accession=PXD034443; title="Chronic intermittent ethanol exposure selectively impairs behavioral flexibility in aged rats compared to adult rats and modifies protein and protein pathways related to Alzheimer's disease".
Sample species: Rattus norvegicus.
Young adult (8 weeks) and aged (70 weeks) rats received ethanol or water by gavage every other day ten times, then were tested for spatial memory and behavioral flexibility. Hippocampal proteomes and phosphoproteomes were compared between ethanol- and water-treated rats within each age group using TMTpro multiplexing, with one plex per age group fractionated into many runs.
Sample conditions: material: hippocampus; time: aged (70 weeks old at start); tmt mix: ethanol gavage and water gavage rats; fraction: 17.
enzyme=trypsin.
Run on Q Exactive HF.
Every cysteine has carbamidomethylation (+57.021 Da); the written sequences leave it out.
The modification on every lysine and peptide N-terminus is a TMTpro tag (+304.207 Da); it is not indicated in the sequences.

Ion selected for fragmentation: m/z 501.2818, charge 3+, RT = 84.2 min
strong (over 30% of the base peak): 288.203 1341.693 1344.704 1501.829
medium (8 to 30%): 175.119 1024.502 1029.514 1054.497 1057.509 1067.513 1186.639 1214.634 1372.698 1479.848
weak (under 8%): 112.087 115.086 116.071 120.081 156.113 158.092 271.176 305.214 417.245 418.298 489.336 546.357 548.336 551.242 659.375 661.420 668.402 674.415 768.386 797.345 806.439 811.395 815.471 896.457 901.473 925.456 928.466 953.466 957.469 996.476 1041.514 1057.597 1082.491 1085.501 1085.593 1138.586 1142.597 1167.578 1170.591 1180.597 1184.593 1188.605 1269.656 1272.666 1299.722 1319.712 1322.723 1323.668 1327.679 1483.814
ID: LAGQFLEELR, carrying a sodium ion in place of a proton (+21.982 Da) at an undetermined site
ID confidence: fairly confident
Source protein: Myelin-oligodendrocyte glycoprotein (Mog, Q63345)
Residues: 233-242
Identified fragments:
| m/z | ion |
|---|---|
| 175.12 | y1 |
| 288.20 | y2 |
| 417.25 | y3 |
| 418.30 | b1 |
| 489.34 | b2 |
| 546.36 | b3 |
| 674.42 | b4 |
| 1085.59 | b7 |
| 1214.63 | b8 |
| 158.09 | y1-NH3 |
| 271.18 | y2-NH3 |
| 551.24 | y4-NH3 |
| 811.40 | y6-NH3 |
| 996.48 | y8-NH3 |
| 1067.51 | y9-NH3 |
| 1057.60 | a7 |
| 1186.64 | a8 |
| 1501.83 | p |
| 112.09 | imm R-NH3 |
| 120.08 | imm F |
| 305.21 | tag ion |